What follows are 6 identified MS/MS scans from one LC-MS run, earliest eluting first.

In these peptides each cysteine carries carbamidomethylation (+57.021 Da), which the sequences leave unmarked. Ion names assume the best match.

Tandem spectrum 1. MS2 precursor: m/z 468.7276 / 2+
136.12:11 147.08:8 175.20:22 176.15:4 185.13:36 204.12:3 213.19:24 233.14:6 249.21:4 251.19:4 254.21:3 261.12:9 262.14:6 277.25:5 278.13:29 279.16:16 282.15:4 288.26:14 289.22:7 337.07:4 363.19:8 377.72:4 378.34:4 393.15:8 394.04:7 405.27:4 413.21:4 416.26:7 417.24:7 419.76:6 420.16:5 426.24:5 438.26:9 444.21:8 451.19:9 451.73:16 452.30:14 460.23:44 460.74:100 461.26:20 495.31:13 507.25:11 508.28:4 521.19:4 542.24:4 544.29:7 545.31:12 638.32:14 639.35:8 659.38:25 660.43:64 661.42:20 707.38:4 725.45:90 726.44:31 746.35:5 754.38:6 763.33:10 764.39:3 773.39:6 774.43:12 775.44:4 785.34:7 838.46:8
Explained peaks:
- y1+, 175.20
- y2+, 288.26
- y3+, 416.26
- y4+, 544.29
- y5+, 659.38
- y6+, 773.39
- b2+, 278.13
- b3+, 393.15
- b4+, 521.19
- b2-NH3+, 261.12
Leading candidate: YNDQQIR (0.99)
Calculated monoisotopic mass: 935.4461 Da; Precursor error: -5.8 ppm; From protein: Ribosomal protein (AB1Y20_022200, A0AB34JFN0)

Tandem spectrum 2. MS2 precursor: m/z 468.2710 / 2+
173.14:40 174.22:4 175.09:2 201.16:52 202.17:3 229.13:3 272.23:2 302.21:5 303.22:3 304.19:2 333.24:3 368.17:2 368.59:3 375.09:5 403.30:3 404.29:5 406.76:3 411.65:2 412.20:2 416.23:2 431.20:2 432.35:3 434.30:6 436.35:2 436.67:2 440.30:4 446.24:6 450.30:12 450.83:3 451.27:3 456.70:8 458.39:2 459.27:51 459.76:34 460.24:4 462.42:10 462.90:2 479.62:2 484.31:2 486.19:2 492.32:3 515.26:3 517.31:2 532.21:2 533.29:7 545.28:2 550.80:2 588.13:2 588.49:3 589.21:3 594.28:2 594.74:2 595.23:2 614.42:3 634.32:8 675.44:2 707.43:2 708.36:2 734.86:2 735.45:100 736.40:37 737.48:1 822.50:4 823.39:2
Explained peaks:
- y3+, 333.24
- y4+, 434.30
- y5+, 533.29
- y6+, 634.32
- y7+, 735.45
- b2+, 201.16
- b3+, 302.21
- b4+, 403.30
- y4-H2O+, 416.23
- y5-H2O+, 515.26
- a2+, 173.14
- parent-H2O++, 459.27
- y7+ isotope, 736.40
Leading candidate: TVTTVTVSK (0.98)
Calculated monoisotopic mass: 934.5335 Da; Precursor error: -6.5 ppm; From protein: diphosphomevalonate decarboxylase (AB1Y20_012503, A0AB34IIL6)

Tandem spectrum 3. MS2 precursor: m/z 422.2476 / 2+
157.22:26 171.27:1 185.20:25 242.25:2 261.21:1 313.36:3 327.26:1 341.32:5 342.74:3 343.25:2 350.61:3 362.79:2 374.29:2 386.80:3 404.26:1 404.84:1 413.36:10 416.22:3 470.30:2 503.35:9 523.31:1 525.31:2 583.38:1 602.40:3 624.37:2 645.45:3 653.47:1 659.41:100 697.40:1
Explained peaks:
- y2+, 261.21
- y3+, 374.29
- y4+, 503.35
- y5+, 602.40
- y6+, 659.41
- y7++, 386.80
- b2+, 185.20
- b3+, 242.25
- b4+, 341.32
- b5+, 470.30
- b6+, 583.38
- b7+, 697.40
- a2+, 157.22
- a4+, 313.36
- parent-H2O++, 413.36
Leading candidate: AIGVEINK (0.99)
Calculated monoisotopic mass: 842.4862 Da; Precursor error: -6.5 ppm; From protein: 60S ribosomal protein L21 (AB1Y20_018162, A0AB34JQV8)

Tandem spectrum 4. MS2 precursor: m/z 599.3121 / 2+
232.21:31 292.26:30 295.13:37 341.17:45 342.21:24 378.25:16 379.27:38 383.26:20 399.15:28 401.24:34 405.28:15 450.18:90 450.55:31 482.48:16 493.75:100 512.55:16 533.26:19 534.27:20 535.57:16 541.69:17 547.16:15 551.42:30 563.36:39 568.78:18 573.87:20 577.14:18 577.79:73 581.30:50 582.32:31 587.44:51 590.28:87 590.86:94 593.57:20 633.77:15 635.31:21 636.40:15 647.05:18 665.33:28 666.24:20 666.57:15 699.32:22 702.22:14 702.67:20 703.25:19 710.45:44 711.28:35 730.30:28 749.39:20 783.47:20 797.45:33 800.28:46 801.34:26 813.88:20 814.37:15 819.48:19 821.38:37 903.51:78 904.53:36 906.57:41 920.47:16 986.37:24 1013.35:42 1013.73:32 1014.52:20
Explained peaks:
- y2+, 232.21
- y3+, 379.27
- y4+, 450.18
- y5+, 563.36
- y6+, 710.45
- y7+, 797.45
- y9+, 1013.35
- b4+, 401.24
- b6+, 635.31
- b8+, 819.48
- b4-H2O+, 383.26
- parent-H2O++, 590.28
Leading candidate: LASESFIAFGR (0.99)
Calculated monoisotopic mass: 1196.6190 Da; Precursor error: -7.8 ppm; From protein: Uncharacterized protein (AB1Y20_016899, A0AB34I9H3)

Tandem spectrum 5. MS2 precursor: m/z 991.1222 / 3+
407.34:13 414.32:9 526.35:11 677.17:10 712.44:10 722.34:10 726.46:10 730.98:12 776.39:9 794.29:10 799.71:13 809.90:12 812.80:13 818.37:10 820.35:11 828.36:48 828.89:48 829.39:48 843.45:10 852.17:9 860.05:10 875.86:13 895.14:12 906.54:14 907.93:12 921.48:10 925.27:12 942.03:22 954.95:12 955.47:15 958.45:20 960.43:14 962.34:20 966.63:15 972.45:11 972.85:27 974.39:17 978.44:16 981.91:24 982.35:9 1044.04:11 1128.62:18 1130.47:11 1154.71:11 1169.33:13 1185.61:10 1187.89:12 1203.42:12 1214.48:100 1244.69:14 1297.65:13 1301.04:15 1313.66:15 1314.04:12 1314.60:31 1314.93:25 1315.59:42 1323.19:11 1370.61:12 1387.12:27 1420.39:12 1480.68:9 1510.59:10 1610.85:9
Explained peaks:
- y7+, 818.37
- y8+, 955.47
- y13+, 1480.68
- y14++, 776.39
- y17++, 962.34
- y18++, 1044.04
- y21++, 1214.48
- y24++, 1387.12
- y24+++, 925.27
- y25+++, 958.45
- b23++, 1314.93
- b5-H2O+, 526.35
- b15-H2O++, 843.45
Leading candidate: VVETDPDEYCIVAPDTVIHCEGEPVK (0.90)
Calculated monoisotopic mass: 2970.3627 Da; Precursor error: -6.0 ppm; From protein: Cell division cycle protein 48 (AB1Y20_016926, A0AB34ICJ4)

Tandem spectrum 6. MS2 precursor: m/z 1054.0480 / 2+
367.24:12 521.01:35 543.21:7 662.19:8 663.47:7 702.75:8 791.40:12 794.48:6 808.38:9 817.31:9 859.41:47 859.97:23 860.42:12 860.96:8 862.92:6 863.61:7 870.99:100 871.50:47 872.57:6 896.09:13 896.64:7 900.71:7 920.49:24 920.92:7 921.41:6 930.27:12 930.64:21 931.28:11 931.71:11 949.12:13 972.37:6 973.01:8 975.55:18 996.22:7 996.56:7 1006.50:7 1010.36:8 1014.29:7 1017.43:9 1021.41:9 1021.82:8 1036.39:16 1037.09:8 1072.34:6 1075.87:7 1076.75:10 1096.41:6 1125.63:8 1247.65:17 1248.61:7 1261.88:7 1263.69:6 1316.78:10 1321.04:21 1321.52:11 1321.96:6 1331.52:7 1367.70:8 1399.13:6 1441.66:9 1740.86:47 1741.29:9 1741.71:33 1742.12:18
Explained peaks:
- y7+, 791.40
- y9+, 975.55
- y16+, 1740.86
- y16++, 870.99
- y17++, 920.49
- b4+, 367.24
- b13+, 1316.78
- y13-NH3+, 1441.66
Leading candidate: GPLVPGQQQQVLAELESDAK (0.85); else PGLVPGQQQQVLAELESDAK (0.05)
Two adjacent residues could be the other way round.
Calculated monoisotopic mass: 2106.0957 Da; Precursor error: -6.8 ppm; From protein: CCR4-NOT transcription complex subunit 11 (AB1Y20_019460, A0AB34JSM8)

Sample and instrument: This one is from Prymnesium parvum. Conditions of this sample: strain: 12B1; material: lyophilized cell pellet; extract: tryptic peptides (urea/SDS lysate). Enzyme: trypsin. Spectra were recorded on Orbitrap Fusion using CID fragmentation. Fragment masses are of low resolution, good to about 0.5 m/z.